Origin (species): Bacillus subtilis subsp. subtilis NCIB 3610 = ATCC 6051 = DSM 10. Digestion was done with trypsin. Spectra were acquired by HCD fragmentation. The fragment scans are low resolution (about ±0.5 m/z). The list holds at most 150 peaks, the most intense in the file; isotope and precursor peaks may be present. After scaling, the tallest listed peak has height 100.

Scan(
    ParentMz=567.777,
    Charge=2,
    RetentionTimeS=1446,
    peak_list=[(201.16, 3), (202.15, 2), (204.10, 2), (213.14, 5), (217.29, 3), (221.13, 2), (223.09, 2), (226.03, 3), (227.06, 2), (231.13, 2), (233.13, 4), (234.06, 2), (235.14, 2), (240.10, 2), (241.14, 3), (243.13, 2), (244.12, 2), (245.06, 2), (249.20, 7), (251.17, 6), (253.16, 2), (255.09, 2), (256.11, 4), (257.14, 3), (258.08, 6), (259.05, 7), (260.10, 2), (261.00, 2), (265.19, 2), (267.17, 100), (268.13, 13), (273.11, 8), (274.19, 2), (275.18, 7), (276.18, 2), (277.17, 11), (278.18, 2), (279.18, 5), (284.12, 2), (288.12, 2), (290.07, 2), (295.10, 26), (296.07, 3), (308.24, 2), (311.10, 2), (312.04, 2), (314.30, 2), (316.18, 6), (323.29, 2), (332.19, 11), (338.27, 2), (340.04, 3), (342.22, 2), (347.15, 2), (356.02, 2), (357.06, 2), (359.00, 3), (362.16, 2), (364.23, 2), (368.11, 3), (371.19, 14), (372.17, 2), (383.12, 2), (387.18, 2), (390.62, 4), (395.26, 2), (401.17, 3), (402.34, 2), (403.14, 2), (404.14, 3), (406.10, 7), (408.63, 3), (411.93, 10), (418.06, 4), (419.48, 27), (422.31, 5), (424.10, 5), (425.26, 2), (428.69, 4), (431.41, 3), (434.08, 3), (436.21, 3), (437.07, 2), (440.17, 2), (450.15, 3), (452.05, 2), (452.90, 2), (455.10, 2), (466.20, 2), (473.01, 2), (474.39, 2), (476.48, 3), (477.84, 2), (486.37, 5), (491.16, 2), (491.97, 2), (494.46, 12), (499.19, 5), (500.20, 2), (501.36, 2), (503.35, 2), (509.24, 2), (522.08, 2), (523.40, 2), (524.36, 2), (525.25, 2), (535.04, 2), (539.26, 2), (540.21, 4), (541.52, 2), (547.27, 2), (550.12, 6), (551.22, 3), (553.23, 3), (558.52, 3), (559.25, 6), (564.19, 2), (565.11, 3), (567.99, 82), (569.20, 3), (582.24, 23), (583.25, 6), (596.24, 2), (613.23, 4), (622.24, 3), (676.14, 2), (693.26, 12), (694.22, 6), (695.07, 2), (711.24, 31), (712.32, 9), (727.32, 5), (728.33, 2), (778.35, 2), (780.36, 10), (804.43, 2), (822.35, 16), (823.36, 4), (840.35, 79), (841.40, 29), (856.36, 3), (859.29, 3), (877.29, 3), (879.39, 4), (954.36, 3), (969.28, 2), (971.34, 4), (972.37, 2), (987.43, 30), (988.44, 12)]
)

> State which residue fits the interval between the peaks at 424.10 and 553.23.
The gap amounts to 129.13; the matching residue is glutamate (E) at residue mass 129.04.

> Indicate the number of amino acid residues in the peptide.
Length: 9 residues.

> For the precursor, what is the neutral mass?
The value is 1133.539 Da, the product of (m/z − 1.00728) and 2.

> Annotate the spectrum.
mz,ion
275.18,y2 +KK
332.19,y3 +G
582.24,y5 +YS
711.24,y6 +E
840.35,y7 +E
987.43,y8 +F
494.46,y8(2+)
295.10,b2 +FF
424.10,b3 +E
553.23,b4 +E
988.44,b8
401.17,y4-H2O
693.26,y6-H2O
822.35,y7-H2O
277.17,b2-H2O
406.10,b3-H2O
971.34,b8-NH3
267.17,a2
583.25,y5 iso1
712.32,y6 iso1
841.40,y7 iso1
972.37,b8-NH3 iso1

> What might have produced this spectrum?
{"FFEEYSGKK": "99%"}

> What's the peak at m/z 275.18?
Identity of m/z 275.18: y2 - the last 2 residues (KK), charge 1+.

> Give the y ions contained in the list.
y2, y3, y5, y6, y7 and y8.

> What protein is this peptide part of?
Uncharacterized protein YobJ (yobJ, O34774), residues 76 to 84.

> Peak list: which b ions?
b2, b3, b4 and b8.